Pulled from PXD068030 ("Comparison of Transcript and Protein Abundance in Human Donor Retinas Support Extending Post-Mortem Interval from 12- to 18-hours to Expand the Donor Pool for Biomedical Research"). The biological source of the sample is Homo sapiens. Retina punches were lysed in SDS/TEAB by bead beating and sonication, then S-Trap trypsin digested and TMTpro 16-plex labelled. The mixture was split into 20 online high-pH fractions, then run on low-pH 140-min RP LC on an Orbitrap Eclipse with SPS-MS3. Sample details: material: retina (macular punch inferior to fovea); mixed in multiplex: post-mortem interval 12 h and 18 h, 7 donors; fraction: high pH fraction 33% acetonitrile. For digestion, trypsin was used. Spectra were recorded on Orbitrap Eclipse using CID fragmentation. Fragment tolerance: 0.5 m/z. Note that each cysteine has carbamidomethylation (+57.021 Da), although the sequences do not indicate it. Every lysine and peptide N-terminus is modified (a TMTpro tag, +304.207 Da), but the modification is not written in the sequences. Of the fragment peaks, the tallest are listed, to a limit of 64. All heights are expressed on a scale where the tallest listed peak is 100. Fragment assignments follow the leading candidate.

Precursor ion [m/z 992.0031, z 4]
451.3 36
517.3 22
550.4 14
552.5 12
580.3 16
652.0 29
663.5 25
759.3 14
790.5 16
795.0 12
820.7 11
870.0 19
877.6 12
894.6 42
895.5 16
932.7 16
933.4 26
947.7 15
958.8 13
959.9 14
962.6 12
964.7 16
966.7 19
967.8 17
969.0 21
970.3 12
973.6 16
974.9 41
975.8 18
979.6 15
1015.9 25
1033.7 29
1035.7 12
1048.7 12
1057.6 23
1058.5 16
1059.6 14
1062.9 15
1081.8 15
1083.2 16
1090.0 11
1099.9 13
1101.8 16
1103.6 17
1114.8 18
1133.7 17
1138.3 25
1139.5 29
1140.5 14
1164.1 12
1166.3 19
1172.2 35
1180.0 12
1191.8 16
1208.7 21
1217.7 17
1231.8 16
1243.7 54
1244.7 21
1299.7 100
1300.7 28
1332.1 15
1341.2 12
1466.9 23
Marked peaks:
y1 +K	451.3
y2 +V	550.4
y3 +L	663.5
y6 +PCI	1033.7
y12++	820.7
y16++	1057.6
y17++ +N	1114.8
y18++ +M	1180.0
y19++ +G	1208.7
y21++ +CS	1332.1
b2 +QF	580.3
b4 +PI	790.5
b5 +S	877.6
b7 +LL	1103.6
b8 +Q	1231.8
b17++	1090.0
b24++	1466.9
b6-NH3	973.6
b15-H2O++	974.9
a2 or b7++	552.5
Peptide: QFPISLLQACSGMNDPDFGYSQGNPCILVK
Certainty: 99%
Modified residues: only the fixed ones
Calculated monoisotopic mass: 3963.9818 Da
Bond coverage: 16 of 29
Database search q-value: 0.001
Protein: Sodium/potassium-transporting ATPase subunit beta-3 (ATP1B3, P54709)
Protein positions: 145-174
Taxon: Homo sapiens
Specificity: one end was not made by the enzyme